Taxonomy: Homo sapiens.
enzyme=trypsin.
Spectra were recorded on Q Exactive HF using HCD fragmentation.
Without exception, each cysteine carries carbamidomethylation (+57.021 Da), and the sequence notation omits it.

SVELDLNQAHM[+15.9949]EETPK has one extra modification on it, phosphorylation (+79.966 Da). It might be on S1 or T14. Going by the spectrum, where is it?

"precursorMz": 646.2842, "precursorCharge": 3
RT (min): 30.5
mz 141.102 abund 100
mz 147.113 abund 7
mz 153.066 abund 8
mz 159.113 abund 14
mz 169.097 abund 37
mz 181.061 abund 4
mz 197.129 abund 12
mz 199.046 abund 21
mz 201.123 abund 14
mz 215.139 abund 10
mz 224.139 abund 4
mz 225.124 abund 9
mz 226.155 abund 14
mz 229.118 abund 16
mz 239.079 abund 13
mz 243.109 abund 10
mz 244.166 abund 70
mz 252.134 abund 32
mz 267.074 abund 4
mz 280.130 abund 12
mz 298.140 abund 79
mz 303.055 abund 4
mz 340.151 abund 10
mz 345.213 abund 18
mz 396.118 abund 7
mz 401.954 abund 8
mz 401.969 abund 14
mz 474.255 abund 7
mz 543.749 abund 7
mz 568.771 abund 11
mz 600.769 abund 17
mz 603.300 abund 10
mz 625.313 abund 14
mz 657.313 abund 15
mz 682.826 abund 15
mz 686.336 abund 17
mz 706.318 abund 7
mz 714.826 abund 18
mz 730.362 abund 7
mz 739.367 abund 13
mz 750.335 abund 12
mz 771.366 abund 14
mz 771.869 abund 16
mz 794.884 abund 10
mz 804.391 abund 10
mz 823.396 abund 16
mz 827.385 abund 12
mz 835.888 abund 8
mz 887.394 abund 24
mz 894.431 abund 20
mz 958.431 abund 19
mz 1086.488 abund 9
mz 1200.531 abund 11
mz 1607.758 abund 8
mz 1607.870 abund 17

S1 accounts for y3 at 345.213, y7 at 887.394 and y8 at 958.431, which T14 cannot do. The modification lies on S1, hence S[+79.9663]VELDLNQAHM[+15.9949]EETPK.

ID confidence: secure
Peak annotations:
- y1, 147.113
- b2-H3PO4, 169.097
- y2-H2O, 226.155
- y4-NH3^2+, 229.118
- a2, 239.079
- internal NQ, 243.109
- y2, 244.166
- b2, 267.074
- b3-H3PO4, 298.140
- y3, 345.213
- b3, 396.118
- y4, 474.255
- y9^2+, 543.749
- y10-CH4SO^2+, 568.771
- y10^2+, 600.769
- y5, 603.300
- y11-CH4SO^2+, 625.313
- y11^2+, 657.313
- y12-CH4SO^2+, 682.826
- y6-CH4SO, 686.336
- y12-NH3^2+, 706.318
- y12^2+, 714.826
- y13-CH4SO^2+, 739.367
- y6, 750.335
- y13^2+, 771.366
- y13^2+ iso1, 771.869
- y7-CH4SO, 823.396
- y14^2+, 835.888
- y7, 887.394
- y8-CH4SO, 894.431
- y8, 958.431
- y9, 1086.488
- y10, 1200.531